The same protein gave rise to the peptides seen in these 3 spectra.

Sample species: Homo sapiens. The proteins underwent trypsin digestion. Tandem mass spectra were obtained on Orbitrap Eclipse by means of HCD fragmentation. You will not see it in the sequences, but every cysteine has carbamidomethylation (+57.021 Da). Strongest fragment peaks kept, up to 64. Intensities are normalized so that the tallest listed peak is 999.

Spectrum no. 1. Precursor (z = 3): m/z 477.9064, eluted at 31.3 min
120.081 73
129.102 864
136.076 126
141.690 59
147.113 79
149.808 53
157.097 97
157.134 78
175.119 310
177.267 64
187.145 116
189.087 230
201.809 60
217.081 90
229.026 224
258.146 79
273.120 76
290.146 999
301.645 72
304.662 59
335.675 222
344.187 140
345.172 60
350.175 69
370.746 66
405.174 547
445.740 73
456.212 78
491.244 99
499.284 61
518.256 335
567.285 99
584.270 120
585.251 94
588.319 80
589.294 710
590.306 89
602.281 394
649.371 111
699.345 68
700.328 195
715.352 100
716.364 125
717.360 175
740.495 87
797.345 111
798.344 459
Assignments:
175.119 y1
290.146 y2
405.174 y3
518.256 y4
589.294 y5
717.360 y6
217.081 b2
345.172 b3
602.281 b5
301.645 b5^2+
715.352 b6
273.120 y2-17
699.345 y6-18
700.328 y6-17
350.175 y6-18^2+
456.212 b4-18
584.270 b5-18
585.251 b5-17
189.087 a2
258.146 internal EK
499.284 internal KEQL
Peptide: SEKEQLQALN(deam)DR
Est. probability: 99%
Other candidates: -

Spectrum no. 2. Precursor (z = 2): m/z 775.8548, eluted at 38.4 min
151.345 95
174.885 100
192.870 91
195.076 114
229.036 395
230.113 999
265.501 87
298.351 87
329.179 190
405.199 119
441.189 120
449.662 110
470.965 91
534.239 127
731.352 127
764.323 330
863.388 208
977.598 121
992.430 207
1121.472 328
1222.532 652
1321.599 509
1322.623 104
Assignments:
405.199 y3
534.239 y4
764.323 y6
863.388 y7
992.430 y8
1121.472 y9
1222.532 y10
1321.599 y11
230.113 b2
329.179 b3
Peptide: TQVTEEVTEEEEK
Est. probability: 99%
Other candidates: -

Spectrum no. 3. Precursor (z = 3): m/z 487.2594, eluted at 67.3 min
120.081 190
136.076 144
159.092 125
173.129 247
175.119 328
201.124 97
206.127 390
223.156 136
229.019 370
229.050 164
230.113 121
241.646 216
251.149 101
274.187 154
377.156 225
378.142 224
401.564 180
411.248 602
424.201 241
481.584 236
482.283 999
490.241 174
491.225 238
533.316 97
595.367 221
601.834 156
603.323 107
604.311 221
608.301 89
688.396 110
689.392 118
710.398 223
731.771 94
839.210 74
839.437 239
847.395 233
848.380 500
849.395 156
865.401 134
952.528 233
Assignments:
175.119 y1
274.187 y2
411.248 y3
206.127 y3^2+
482.283 y4
241.646 y4^2+
595.367 y5
710.398 y6
839.437 y7
952.528 y8
533.316 y9^2+
601.834 y10^2+
865.401 b7
377.156 b3-18
378.142 b3-17
490.241 b4-18
491.225 b4-17
603.323 b5-18
604.311 b5-17
847.395 b7-18
848.380 b7-17
424.201 b7-18^2+
230.113 a2
481.584 p-17^3+
223.156 internal HL-28
251.149 internal HL
Peptide: QEHLLEDIAHVR
Est. probability: 99%
Other candidates: -

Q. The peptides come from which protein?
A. Neurofilament heavy polypeptide (NEFH, P12036).

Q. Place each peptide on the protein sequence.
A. SEKEQLQALNDR (96-107), QEHLLEDIAHVR (171-182), TQVTEEVTEEEEK (464-476).

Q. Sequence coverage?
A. In residues: 37 of 1020, or 4%.